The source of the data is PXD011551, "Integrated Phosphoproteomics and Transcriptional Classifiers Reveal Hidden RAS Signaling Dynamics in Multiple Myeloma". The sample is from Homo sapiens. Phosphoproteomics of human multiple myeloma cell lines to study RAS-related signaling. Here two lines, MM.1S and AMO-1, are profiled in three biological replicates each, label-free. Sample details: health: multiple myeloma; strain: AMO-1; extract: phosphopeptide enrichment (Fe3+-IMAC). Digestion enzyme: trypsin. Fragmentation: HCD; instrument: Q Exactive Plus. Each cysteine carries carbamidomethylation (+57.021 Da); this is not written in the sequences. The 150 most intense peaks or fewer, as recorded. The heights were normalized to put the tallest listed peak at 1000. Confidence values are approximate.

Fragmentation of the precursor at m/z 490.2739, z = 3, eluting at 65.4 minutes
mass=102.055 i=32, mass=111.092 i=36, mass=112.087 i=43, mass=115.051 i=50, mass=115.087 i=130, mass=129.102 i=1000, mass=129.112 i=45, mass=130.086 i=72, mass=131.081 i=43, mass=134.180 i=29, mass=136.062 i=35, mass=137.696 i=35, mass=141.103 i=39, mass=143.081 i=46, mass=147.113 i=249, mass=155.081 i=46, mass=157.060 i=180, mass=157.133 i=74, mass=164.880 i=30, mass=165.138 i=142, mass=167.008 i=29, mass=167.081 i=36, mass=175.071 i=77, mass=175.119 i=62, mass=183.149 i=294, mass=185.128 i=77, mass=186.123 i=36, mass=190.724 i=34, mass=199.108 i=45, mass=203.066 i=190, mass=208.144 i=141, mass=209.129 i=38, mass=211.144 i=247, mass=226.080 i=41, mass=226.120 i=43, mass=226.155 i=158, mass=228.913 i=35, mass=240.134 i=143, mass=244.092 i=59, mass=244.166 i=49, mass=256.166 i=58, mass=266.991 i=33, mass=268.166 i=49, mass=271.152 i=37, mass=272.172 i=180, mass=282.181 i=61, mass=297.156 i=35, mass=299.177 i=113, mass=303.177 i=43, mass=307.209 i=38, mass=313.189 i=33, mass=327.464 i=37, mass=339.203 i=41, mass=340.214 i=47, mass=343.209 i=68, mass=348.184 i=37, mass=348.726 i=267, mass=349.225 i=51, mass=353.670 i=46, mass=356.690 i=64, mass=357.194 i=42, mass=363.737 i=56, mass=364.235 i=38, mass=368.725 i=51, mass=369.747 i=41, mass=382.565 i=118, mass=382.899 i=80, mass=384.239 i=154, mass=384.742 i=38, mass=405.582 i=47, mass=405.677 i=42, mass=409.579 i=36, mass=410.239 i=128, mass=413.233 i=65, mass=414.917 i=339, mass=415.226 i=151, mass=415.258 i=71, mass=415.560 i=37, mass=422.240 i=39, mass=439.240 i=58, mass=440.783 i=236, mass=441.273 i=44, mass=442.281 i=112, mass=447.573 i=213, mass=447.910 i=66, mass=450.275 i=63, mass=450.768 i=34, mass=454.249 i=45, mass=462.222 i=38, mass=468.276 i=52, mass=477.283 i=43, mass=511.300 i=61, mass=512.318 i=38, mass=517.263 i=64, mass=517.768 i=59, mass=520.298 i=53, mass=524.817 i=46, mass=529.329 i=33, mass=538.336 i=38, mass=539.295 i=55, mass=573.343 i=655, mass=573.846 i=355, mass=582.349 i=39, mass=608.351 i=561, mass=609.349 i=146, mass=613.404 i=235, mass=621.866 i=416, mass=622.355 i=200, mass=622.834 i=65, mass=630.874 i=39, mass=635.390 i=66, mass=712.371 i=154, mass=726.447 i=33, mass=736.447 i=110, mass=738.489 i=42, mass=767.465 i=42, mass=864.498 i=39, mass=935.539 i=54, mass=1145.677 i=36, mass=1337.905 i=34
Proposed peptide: KPPLAQKPS[Phospho]VAPR
ID confidence: 0.99
Modified residues: phosphorylation on S9 | Calculated mass: 1467.7963 Da | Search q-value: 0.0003 | Protein match: Huntingtin-interacting protein 1-related protein (HIP1R, O75146) | Protein positions: 1037-1049 | Species: Homo sapiens | Precursor neutral mass: 1467.800 Da | Order not fixed by the main ion series: P3-L4, A5-Q6, P8-S9
Peak labels: 112.087: immonium R-NH3; 129.112: immonium R; 175.119: y1; 208.144: b2-H2O; 209.129: b2-NH3; 226.155: b2; 268.166: VAP internal; 272.172: y2; 282.181: PLA internal; 313.189: LAQ internal; 343.209: y3; 353.670: y6(2+); 368.725: y7-H3PO4(2+); 410.239: PLAQ internal; 415.226: y11(3+); 415.560: y11(3+) 13C; 442.281: y4; 447.573: y12(3+); 447.910: y12(3+) 13C; 468.276: y9-H3PO4(2+); 511.300: y5-H3PO4; 517.263: y9(2+); 517.768: y9(2+) 13C; 524.817: y10-H3PO4(2+); 538.336: PLAQK internal; 573.343: y11-H3PO4(2+); 573.846: y11-H3PO4(2+) 13C; 608.351: y6-H3PO4; 609.349: y6-H3PO4 13C; 621.866: y12-H3PO4(2+); 635.390: b6; 736.447: y7-H3PO4; 864.498: y8-H3PO4; 935.539: y9-H3PO4; 1145.677: y11-H3PO4